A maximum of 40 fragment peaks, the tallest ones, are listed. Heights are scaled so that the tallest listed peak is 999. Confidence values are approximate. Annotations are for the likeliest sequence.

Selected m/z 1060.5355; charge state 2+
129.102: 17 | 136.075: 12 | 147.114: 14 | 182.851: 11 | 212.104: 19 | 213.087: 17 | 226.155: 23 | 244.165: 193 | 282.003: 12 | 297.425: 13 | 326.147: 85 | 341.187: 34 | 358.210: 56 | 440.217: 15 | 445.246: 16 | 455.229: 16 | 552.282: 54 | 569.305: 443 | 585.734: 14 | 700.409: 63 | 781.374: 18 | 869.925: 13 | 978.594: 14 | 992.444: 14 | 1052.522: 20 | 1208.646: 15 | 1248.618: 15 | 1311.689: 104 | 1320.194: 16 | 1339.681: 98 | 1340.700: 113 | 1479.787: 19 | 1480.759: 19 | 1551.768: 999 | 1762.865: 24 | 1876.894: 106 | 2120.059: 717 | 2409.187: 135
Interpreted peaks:
* 147.114 = y1 +K
* 244.165 = y2 +P
* 358.210 = y3 +N
* 569.305 = y5 +PN
* 781.374 = y7 +PD
* 445.246 = b4
* 700.409 = b6 +VR
* 1208.646 = b10
* 1339.681 = b11 +M
* 1551.768 = b13 +PD
* 1762.865 = b15 +PN
* 1876.894 = b16 +N
* 129.102 = y1-H2O
* 226.155 = y2-H2O
* 341.187 = y3-NH3
* 455.229 = y4-NH3
* 552.282 = y5-NH3
* 1311.689 = a11
* 2120.059 = prec
* 212.104 = internal PN
* 213.087 = internal PD
* 326.147 = internal PNN
* 136.075 = imm(Y)
Interpretation: YPLAVRPFYTMPDPNNPK
Confidence: good
Also possible: nothing close
Precursor error: +0.2 ppm; Bonds covered: 8 of 17; Order not fixed by the main ion series: Y1-A4, V5-R6, P7-T10, P12-D13, P14-N15

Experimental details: The study's record names Spodoptera frugiperda and Trichoplusia ni. Sample conditions: strain: High Five; material: cells; extract: tryptic peptides, high pH reversed-phase prefractionated; method: MaxQuant Andromeda peak list, HCD FTMS. The sample was digested using trypsin. Peaks come from MaxQuant's processed lists, in which most multiply charged fragments are given as 1+.